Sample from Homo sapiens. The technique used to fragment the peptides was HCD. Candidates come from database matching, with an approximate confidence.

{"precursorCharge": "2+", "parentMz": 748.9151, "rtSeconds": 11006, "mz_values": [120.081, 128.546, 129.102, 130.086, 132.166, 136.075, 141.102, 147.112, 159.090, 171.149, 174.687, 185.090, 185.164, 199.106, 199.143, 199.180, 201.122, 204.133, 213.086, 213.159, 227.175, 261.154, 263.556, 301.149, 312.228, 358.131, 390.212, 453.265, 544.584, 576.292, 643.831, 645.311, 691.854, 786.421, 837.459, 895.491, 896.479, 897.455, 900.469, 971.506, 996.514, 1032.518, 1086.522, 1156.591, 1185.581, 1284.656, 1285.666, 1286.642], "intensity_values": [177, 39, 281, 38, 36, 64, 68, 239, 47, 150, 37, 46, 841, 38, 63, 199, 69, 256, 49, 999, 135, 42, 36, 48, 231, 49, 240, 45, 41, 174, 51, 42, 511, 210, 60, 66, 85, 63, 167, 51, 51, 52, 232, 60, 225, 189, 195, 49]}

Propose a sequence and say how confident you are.
VIVVDANPIWWGK
Match confidence: confident

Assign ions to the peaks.
y1 147.112
y2 204.133
y3 390.212
y4 576.292
y6 786.421
y7 900.469
y8 971.506
y11 1284.656
b2 213.159
b3 312.228
y1-H2O 129.102
y1-NH3 130.086
a2 185.164
internal VV-CO 171.149
internal VV 199.143
immonium W 159.090
y11 isotope 1285.666